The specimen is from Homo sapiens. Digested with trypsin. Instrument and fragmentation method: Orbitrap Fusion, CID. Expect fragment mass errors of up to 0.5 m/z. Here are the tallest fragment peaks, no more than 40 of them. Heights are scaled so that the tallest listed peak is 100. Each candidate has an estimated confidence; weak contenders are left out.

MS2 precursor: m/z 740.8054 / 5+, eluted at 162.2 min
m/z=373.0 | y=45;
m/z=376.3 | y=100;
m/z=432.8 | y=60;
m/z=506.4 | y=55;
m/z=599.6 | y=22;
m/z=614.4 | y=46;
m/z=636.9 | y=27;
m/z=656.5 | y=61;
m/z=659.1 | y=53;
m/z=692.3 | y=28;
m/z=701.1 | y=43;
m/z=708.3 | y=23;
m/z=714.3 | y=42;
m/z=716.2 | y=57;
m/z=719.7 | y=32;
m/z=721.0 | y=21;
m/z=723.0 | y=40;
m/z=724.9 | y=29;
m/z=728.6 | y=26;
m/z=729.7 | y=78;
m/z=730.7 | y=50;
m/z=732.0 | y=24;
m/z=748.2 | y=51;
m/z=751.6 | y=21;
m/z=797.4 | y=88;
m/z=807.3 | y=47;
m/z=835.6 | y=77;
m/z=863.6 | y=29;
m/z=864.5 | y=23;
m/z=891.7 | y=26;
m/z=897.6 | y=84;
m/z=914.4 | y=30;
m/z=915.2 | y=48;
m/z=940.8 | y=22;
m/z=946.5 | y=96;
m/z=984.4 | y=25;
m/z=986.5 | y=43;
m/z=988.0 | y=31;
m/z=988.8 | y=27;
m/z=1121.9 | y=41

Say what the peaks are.
373.0: y4 2+, 636.9: y8 2+, 701.1: y9 2+ +Q, 914.4: y13 2+, 988.0: y14 2+ +F, 659.1: y14 3+, 1121.9: y17 2+ +PGI, 748.2: y17 3+, 797.4: y18 3+ +F, 946.5: y21 3+ +FWN, 614.4: b4, 751.6: b5 +H, 376.3: b5 2+, 432.8: b6 2+ +I, 506.4: b7 2+ +F, 599.6: b8 2+ +W, 656.5: b9 2+ +N, 807.3: b12 2+ +FPG, 863.6: b13 2+ +I, 986.5: b23 3+, 721.0: b10-H2O 2+

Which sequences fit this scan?
[TMT6plex]-EAALHIFWNFPGIFGNQQQHYLDVIK[TMT6plex]R [99%]

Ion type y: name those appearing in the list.
y4, y8, y9, y13, y14, y17, y18 and y21.